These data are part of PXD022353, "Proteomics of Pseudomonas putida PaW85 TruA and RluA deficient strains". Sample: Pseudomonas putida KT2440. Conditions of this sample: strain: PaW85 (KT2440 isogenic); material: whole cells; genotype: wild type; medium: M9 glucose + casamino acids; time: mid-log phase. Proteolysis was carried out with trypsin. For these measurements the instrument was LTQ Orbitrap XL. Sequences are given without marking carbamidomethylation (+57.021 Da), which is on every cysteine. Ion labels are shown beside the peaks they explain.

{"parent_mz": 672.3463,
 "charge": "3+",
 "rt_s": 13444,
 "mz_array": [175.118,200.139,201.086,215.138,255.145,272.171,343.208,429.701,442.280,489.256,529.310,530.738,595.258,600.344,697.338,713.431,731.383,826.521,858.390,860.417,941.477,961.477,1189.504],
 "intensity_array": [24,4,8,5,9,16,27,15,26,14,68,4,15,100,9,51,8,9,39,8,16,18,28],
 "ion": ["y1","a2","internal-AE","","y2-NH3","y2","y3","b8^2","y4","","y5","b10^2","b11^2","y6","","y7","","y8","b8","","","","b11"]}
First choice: NLKDSANDMAELLASVAPR (confidence 99%)
PTMs: none; Elemental formula: C84H143N25O30S; Calculated monoisotopic mass: 2014.0153 Da; Matched intensity: 85%; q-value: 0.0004; Protein match: Methyl-accepting chemotaxis transducer (PP_4888, Q88DD9); Protein's organism: Pseudomonas putida; Stretches of unproven order: N1-D8, M9-A10